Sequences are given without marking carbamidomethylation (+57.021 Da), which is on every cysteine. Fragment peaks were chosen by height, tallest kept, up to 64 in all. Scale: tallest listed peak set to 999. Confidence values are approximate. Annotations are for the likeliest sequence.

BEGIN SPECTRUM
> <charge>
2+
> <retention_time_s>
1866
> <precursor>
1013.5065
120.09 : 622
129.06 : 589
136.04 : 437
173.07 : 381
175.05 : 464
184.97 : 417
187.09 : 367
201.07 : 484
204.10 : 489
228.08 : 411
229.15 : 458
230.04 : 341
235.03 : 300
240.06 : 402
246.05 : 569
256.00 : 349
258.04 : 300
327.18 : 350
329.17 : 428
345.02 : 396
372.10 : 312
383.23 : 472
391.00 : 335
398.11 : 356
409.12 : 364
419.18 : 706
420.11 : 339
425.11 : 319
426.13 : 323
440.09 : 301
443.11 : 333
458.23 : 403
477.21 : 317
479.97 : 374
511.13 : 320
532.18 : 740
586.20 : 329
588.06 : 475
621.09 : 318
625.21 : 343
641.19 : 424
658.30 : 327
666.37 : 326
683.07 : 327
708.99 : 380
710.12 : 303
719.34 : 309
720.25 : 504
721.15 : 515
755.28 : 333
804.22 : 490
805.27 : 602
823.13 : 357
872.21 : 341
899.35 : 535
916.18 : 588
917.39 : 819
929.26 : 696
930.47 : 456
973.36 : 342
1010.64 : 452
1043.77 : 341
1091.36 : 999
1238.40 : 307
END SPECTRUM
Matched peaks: Imm-F = 120.09, y(1)-H2O = 129.06, Imm-Y = 136.04, y(2) = 204.10, b(2) = 246.05, y(5)-NH3^2+ = 258.04, b(3) = 409.12, y(4) = 419.18, b(4) = 479.97, y(5) = 532.18, b(6) = 721.15
Likeliest peptide: MNYAQLNDFGNLIISQGK
Match confidence: 99%
Not ruled out: n/a
Modified residues: none
Chemical formula: C89H140N24O28S
Precursor error: -0.3 ppm
Share of listed intensity explained: 21%
Cleavages seen: 7 of 17
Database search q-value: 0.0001
Protein: AGO2 (E5KZ94)
Species: Drosophila melanogaster
Measured neutral mass: 2024.998 Da

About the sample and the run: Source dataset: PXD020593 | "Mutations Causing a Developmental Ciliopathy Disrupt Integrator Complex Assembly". Organisms in this study: Drosophila melanogaster and Homo sapiens. Digest: trypsin. The instrument used was Orbitrap Fusion. Expect fragment mass errors of up to 0.5 m/z.